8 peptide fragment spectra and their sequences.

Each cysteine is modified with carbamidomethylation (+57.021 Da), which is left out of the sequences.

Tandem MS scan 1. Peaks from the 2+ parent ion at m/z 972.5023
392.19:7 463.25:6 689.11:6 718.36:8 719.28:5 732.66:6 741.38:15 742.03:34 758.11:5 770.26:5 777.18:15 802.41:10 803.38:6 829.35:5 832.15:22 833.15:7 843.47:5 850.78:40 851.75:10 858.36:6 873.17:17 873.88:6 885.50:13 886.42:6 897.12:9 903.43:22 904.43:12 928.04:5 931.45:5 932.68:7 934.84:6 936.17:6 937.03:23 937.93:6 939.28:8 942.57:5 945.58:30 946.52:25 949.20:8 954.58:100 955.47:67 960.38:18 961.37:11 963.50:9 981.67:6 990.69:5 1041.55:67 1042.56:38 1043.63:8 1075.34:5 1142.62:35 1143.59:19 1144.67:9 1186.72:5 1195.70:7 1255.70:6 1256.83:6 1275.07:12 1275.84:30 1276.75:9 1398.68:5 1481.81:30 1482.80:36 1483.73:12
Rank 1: IYDAPELTPLLDAANAEK [90%]
Formula: C87H138N20O30
Intensity explained: 32%
Protein match: Proteasome subunit alpha type (CHLRE_10g418100v5, A8ID63)
Fragment annotation:
392.19 7 b3
463.25 6 b4
689.11 6 n/a
718.36 8 y7
719.28 5 n/a
732.66 6 n/a
741.38 15 y14 2+
742.03 34 n/a
758.11 5 n/a
770.26 5 n/a
777.18 15 y15 2+
802.41 10 b7
803.38 6 b7 13C
829.35 5 n/a
832.15 22 n/a
833.15 7 n/a
843.47 5 n/a
850.78 40 n/a
851.75 10 n/a
858.36 6 n/a
873.17 17 n/a
873.88 6 n/a
885.50 13 b8-H2O
886.42 6 n/a
897.12 9 n/a
903.43 22 b8
904.43 12 b8 13C
928.04 5 n/a
931.45 5 n/a
932.68 7 n/a
934.84 6 n/a
936.17 6 n/a
937.03 23 n/a
937.93 6 n/a
939.28 8 n/a
942.57 5 n/a
945.58 30 n/a
946.52 25 n/a
949.20 8 n/a
954.58 100 n/a
955.47 67 n/a
960.38 18 n/a
961.37 11 n/a
963.50 9 precursor-H2O 2+
981.67 6 n/a
990.69 5 n/a
1041.55 67 y10
1042.56 38 y10 13C
1043.63 8 n/a
1075.34 5 n/a
1142.62 35 y11
1143.59 19 y11 13C
1144.67 9 n/a
1186.72 5 n/a
1195.70 7 n/a
1255.70 6 y12
1256.83 6 n/a
1275.07 12 n/a
1275.84 30 n/a
1276.75 9 n/a
1398.68 5 n/a
1481.81 30 y14
1482.80 36 n/a
1483.73 12 n/a

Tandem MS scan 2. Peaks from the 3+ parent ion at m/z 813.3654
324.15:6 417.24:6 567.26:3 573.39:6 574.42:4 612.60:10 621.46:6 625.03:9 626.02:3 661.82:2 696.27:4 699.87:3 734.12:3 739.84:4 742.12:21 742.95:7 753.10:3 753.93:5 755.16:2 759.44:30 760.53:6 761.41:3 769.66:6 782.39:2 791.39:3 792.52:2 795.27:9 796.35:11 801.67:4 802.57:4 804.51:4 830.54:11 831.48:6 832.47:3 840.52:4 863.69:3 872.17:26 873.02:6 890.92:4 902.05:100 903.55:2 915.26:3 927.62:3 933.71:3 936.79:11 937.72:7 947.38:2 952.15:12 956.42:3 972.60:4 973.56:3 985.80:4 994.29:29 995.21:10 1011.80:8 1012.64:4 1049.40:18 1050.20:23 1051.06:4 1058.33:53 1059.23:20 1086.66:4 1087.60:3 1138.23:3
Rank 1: YCQDELFCVHNAAAWRPPGF [99%]
Formula: C110H152N30O30S2
Intensity explained: 49%
Protein match: Methyltransferase FkbM domain-containing protein (CHLRE_09g386756v5, A0A2K3DCH6)
Fragment annotation:
324.15 6 b2
417.24 6 y4
567.26 3 b4
573.39 6 y5
574.42 4 n/a
612.60 10 y11 2+
621.46 6 n/a
625.03 9 y16 3+
626.02 3 n/a
661.82 2 n/a
696.27 4 b5
699.87 3 n/a
734.12 3 n/a
739.84 4 n/a
742.12 21 y13 2+
742.95 7 n/a
753.10 3 n/a
753.93 5 n/a
755.16 2 n/a
759.44 30 y6
760.53 6 y6 13C
761.41 3 n/a
769.66 6 n/a
782.39 2 n/a
791.39 3 b6-H2O
792.52 2 n/a
795.27 9 n/a
796.35 11 n/a
801.67 4 n/a
802.57 4 n/a
804.51 4 n/a
830.54 11 y7
831.48 6 y7 13C
832.47 3 n/a
840.52 4 b14 2+
863.69 3 n/a
872.17 26 y15 2+
873.02 6 n/a
890.92 4 n/a
902.05 100 n/a
903.55 2 n/a
915.26 3 n/a
927.62 3 n/a
933.71 3 n/a
936.79 11 y16 2+
937.72 7 n/a
947.38 2 n/a
952.15 12 n/a
956.42 3 b7
972.60 4 y9
973.56 3 y9 13C
985.80 4 n/a
994.29 29 y17 2+
995.21 10 n/a
1011.80 8 b16 2+
1012.64 4 n/a
1049.40 18 y18-H2O 2+ or y18-NH3 2+
1050.20 23 n/a
1051.06 4 n/a
1058.33 53 y18 2+
1059.23 20 n/a
1086.66 4 y10
1087.60 3 y10 13C
1138.23 3 y19 2+

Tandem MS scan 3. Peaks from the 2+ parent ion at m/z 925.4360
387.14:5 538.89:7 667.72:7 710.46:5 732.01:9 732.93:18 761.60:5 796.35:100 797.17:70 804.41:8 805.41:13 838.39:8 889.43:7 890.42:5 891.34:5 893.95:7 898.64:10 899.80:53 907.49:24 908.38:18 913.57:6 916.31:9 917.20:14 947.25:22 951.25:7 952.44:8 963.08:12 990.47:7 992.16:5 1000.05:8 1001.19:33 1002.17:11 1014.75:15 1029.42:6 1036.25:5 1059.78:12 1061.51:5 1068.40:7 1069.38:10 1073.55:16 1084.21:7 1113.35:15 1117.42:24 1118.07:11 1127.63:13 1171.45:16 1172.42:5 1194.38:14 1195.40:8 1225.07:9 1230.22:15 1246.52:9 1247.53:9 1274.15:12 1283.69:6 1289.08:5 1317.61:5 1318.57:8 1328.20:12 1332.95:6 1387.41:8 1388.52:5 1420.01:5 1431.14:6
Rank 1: QLGYAAGGAAWGSSWPDR [90%]
Formula: C83H116N24O25
Intensity explained: 10%
Protein match: SRCR domain-containing protein (CHLRE_02g099350v5, A0A2K3E279)
Fragment annotation:
387.14 5 y3
538.89 7 n/a
667.72 7 n/a
710.46 5 n/a
732.01 9 n/a
732.93 18 n/a
761.60 5 n/a
796.35 100 n/a
797.17 70 n/a
804.41 8 y7
805.41 13 n/a
838.39 8 n/a
889.43 7 n/a
890.42 5 n/a
891.34 5 n/a
893.95 7 n/a
898.64 10 n/a
899.80 53 n/a
907.49 24 n/a
908.38 18 n/a
913.57 6 n/a
916.31 9 precursor-H2O 2+
917.20 14 n/a
947.25 22 n/a
951.25 7 n/a
952.44 8 n/a
963.08 12 n/a
990.47 7 y8
992.16 5 n/a
1000.05 8 n/a
1001.19 33 n/a
1002.17 11 n/a
1014.75 15 n/a
1029.42 6 b11-NH3
1036.25 5 n/a
1059.78 12 n/a
1061.51 5 y9
1068.40 7 n/a
1069.38 10 n/a
1073.55 16 n/a
1084.21 7 n/a
1113.35 15 n/a
1117.42 24 n/a
1118.07 11 n/a
1127.63 13 n/a
1171.45 16 y11-H2O
1172.42 5 y11-H2O 13C
1194.38 14 n/a
1195.40 8 n/a
1225.07 9 n/a
1230.22 15 n/a
1246.52 9 y12
1247.53 9 y12 13C
1274.15 12 n/a
1283.69 6 n/a
1289.08 5 n/a
1317.61 5 y13
1318.57 8 n/a
1328.20 12 n/a
1332.95 6 n/a
1387.41 8 n/a
1388.52 5 n/a
1420.01 5 n/a
1431.14 6 n/a

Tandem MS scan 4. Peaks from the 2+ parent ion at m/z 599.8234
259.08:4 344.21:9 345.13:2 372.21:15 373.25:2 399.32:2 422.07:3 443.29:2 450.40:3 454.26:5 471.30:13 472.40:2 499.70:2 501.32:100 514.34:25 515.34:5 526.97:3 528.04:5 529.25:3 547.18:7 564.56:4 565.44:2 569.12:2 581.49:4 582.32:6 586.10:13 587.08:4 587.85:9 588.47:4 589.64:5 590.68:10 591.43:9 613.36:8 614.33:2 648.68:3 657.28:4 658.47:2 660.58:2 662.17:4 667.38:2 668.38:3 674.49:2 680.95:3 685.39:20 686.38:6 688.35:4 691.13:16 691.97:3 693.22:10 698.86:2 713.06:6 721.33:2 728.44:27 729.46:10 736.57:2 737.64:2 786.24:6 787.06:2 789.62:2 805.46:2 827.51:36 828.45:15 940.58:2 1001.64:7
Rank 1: GSNIVDVPLER [99%]
Formula: C51H87N15O18
Intensity explained: 45%
Fragment annotation:
259.08 4 b3
344.21 9 a4
345.13 2 n/a
372.21 15 b4
373.25 2 b4 13C
399.32 2 y3-H2O
422.07 3 n/a
443.29 2 a5
450.40 3 n/a
454.26 5 b5-NH3
471.30 13 b5
472.40 2 b5 13C
499.70 2 n/a
501.32 100 n/a
514.34 25 y4
515.34 5 y4 13C
526.97 3 n/a
528.04 5 n/a
529.25 3 n/a
547.18 7 n/a
564.56 4 n/a
565.44 2 n/a
569.12 2 n/a
581.49 4 n/a
582.32 6 n/a
586.10 13 n/a
587.08 4 n/a
587.85 9 n/a
588.47 4 n/a
589.64 5 n/a
590.68 10 precursor-H2O 2+
591.43 9 n/a
613.36 8 y5
614.33 2 y5 13C
648.68 3 n/a
657.28 4 n/a
658.47 2 n/a
660.58 2 n/a
662.17 4 n/a
667.38 2 b7-H2O
668.38 3 b7-NH3
674.49 2 n/a
680.95 3 n/a
685.39 20 b7
686.38 6 b7 13C
688.35 4 n/a
691.13 16 n/a
691.97 3 n/a
693.22 10 n/a
698.86 2 n/a
713.06 6 n/a
721.33 2 n/a
728.44 27 y6
729.46 10 y6 13C
736.57 2 n/a
737.64 2 n/a
786.24 6 n/a
787.06 2 n/a
789.62 2 n/a
805.46 2 n/a
827.51 36 y7
828.45 15 y7 13C
940.58 2 y8
1001.64 7 n/a

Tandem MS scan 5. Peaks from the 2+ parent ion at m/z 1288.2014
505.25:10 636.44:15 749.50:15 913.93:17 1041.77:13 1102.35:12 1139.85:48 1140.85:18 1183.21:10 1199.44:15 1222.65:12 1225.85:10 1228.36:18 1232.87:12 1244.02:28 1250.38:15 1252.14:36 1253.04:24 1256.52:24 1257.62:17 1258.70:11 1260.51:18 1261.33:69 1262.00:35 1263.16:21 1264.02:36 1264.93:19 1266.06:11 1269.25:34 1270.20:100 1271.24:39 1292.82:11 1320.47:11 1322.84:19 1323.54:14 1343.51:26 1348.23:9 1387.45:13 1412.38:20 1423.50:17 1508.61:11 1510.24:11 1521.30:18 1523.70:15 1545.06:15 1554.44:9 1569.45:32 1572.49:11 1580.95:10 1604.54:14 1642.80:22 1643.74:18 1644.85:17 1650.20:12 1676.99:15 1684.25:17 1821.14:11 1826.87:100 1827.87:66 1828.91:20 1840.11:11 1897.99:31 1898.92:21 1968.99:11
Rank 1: ALLPVLAAPSPSGDQLLQEAVAMAGR [90%]
Formula: C113H191N31O35S
Intensity explained: 26%
Protein match: Pyruvate kinase (CHLRE_06g280950v5, A0A2K3DPM5)
Fragment annotation:
505.25 10 y5
636.44 15 n/a
749.50 15 b8
913.93 17 y18 2+
1041.77 13 y21 2+
1102.35 12 n/a
1139.85 48 y23 2+
1140.85 18 n/a
1183.21 10 n/a
1199.44 15 n/a
1222.65 12 n/a
1225.85 10 n/a
1228.36 18 n/a
1232.87 12 n/a
1244.02 28 n/a
1250.38 15 n/a
1252.14 36 n/a
1253.04 24 n/a
1256.52 24 n/a
1257.62 17 n/a
1258.70 11 n/a
1260.51 18 n/a
1261.33 69 n/a
1262.00 35 n/a
1263.16 21 n/a
1264.02 36 n/a
1264.93 19 n/a
1266.06 11 n/a
1269.25 34 n/a
1270.20 100 n/a
1271.24 39 n/a
1292.82 11 n/a
1320.47 11 n/a
1322.84 19 n/a
1323.54 14 n/a
1343.51 26 n/a
1348.23 9 n/a
1387.45 13 n/a
1412.38 20 n/a
1423.50 17 n/a
1508.61 11 n/a
1510.24 11 n/a
1521.30 18 n/a
1523.70 15 n/a
1545.06 15 n/a
1554.44 9 n/a
1569.45 32 n/a
1572.49 11 n/a
1580.95 10 n/a
1604.54 14 n/a
1642.80 22 y16
1643.74 18 y16 13C
1644.85 17 n/a
1650.20 12 n/a
1676.99 15 n/a
1684.25 17 n/a
1821.14 11 n/a
1826.87 100 y18
1827.87 66 y18 13C
1828.91 20 n/a
1840.11 11 n/a
1897.99 31 y19
1898.92 21 y19 13C
1968.99 11 y20

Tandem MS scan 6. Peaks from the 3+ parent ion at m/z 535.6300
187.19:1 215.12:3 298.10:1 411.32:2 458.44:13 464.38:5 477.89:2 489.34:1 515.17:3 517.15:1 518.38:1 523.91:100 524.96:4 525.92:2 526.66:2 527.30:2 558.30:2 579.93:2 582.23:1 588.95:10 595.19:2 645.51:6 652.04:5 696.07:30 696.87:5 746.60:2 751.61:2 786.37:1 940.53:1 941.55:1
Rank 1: LTTLEPPQLAASHAR [90%]
Formula: C70H117N21O22
Intensity explained: 82%
Protein match: TRUD domain-containing protein (CHLRE_01g007651v5, A0A2K3E560)
Fragment annotation:
187.19 1 n/a
215.12 3 b2
298.10 1 n/a
411.32 2 n/a
458.44 13 y13-H2O 3+
464.38 5 y13 3+
477.89 2 n/a
489.34 1 n/a
515.17 3 n/a
517.15 1 n/a
518.38 1 n/a
523.91 100 b10-H2O 2+
524.96 4 n/a
525.92 2 n/a
526.66 2 n/a
527.30 2 n/a
558.30 2 b5
579.93 2 y11-H2O 2+
582.23 1 n/a
588.95 10 y11 2+
595.19 2 y6-NH3
645.51 6 y12 2+
652.04 5 n/a
696.07 30 y13 2+
696.87 5 n/a
746.60 2 y14 2+
751.61 2 n/a
786.37 1 n/a
940.53 1 n/a
941.55 1 n/a

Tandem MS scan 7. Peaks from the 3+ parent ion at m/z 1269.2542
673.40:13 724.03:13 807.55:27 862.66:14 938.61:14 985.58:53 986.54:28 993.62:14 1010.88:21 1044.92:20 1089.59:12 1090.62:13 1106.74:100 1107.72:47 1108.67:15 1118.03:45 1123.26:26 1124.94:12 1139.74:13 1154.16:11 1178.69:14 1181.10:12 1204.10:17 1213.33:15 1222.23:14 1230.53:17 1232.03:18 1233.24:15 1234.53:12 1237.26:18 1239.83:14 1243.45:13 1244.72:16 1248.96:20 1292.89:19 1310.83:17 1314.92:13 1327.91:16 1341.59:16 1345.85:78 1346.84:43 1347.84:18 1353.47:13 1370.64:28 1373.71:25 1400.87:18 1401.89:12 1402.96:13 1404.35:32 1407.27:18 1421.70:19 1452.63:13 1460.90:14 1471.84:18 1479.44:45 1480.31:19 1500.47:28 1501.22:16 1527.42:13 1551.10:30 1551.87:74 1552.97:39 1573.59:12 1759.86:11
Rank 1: NAGRPPVDADYDEGDADDELDETPAAPAPVAEAAKPR [90%]
Formula: C160H245N45O63
Intensity explained: 35%
Protein match: Proton pump-interactor 1 (CHLRE_03g194350v5, A0A2K3DYI3)
Fragment annotation:
673.40 13 n/a
724.03 13 y15 2+
807.55 27 b8
862.66 14 n/a
938.61 14 y9
985.58 53 n/a
986.54 28 n/a
993.62 14 b10
1010.88 21 n/a
1044.92 20 n/a
1089.59 12 n/a
1090.62 13 n/a
1106.74 100 y11
1107.72 47 y11 13C
1108.67 15 n/a
1118.03 45 y22 2+
1123.26 26 n/a
1124.94 12 n/a
1139.74 13 n/a
1154.16 11 n/a
1178.69 14 n/a
1181.10 12 n/a
1204.10 17 n/a
1213.33 15 n/a
1222.23 14 b23-H2O 2+
1230.53 17 n/a
1232.03 18 n/a
1233.24 15 n/a
1234.53 12 n/a
1237.26 18 n/a
1239.83 14 n/a
1243.45 13 n/a
1244.72 16 n/a
1248.96 20 y13
1292.89 19 n/a
1310.83 17 n/a
1314.92 13 n/a
1327.91 16 y14-H2O
1341.59 16 n/a
1345.85 78 y14
1346.84 43 y14 13C
1347.84 18 n/a
1353.47 13 n/a
1370.64 28 n/a
1373.71 25 n/a
1400.87 18 b13
1401.89 12 b13 13C
1402.96 13 n/a
1404.35 32 n/a
1407.27 18 y27 2+
1421.70 19 n/a
1452.63 13 n/a
1460.90 14 n/a
1471.84 18 n/a
1479.44 45 n/a
1480.31 19 n/a
1500.47 28 y29 2+
1501.22 16 n/a
1527.42 13 n/a
1551.10 30 n/a
1551.87 74 n/a
1552.97 39 n/a
1573.59 12 n/a
1759.86 11 n/a

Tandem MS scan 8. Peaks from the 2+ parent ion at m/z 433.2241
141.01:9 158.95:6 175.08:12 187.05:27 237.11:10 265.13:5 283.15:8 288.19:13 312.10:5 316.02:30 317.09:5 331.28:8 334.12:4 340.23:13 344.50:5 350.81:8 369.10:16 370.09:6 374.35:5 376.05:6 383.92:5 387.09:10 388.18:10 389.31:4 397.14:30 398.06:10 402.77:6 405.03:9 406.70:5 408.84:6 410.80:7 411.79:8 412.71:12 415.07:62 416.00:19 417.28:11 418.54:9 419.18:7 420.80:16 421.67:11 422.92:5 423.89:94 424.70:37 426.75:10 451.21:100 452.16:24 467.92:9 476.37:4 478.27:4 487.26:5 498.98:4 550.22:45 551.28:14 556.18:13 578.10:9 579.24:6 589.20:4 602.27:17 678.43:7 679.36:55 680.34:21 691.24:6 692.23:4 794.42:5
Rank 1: ADEVYLR [99%]
Formula: C38H60N10O13
Intensity explained: 62%
Protein match: Uncharacterized protein (CHLRE_03g148300v5, A0A2K3DVI2)
Fragment annotation:
141.01 9 n/a
158.95 6 a2
175.08 12 y1
187.05 27 b2
237.11 10 n/a
265.13 5 n/a
283.15 8 n/a
288.19 13 y2
312.10 5 n/a
316.02 30 b3
317.09 5 n/a
331.28 8 n/a
334.12 4 n/a
340.23 13 y5 2+
344.50 5 n/a
350.81 8 n/a
369.10 16 n/a
370.09 6 n/a
374.35 5 n/a
376.05 6 n/a
383.92 5 n/a
387.09 10 n/a
388.18 10 n/a
389.31 4 n/a
397.14 30 b4-H2O
398.06 10 b4-H2O 13C
402.77 6 n/a
405.03 9 n/a
406.70 5 n/a
408.84 6 n/a
410.80 7 n/a
411.79 8 n/a
412.71 12 n/a
415.07 62 b4
416.00 19 b4 13C
417.28 11 n/a
418.54 9 n/a
419.18 7 n/a
420.80 16 n/a
421.67 11 n/a
422.92 5 n/a
423.89 94 precursor-H2O 2+
424.70 37 n/a
426.75 10 n/a
451.21 100 y3
452.16 24 y3 13C
467.92 9 n/a
476.37 4 n/a
478.27 4 n/a
487.26 5 n/a
498.98 4 n/a
550.22 45 y4
551.28 14 y4 13C
556.18 13 n/a
578.10 9 b5
579.24 6 n/a
589.20 4 n/a
602.27 17 n/a
678.43 7 n/a
679.36 55 y5
680.34 21 y5 13C
691.24 6 b6
692.23 4 n/a
794.42 5 y6

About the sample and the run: Taxon: Chlamydomonas reinhardtii. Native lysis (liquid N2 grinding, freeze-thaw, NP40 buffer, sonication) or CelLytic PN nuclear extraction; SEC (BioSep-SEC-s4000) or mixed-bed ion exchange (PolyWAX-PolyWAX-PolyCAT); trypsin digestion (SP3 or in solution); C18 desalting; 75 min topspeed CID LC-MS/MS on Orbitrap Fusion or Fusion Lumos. The proteins had been digested by trypsin. Fragments were measured at unit resolution, so match them within 0.5 m/z.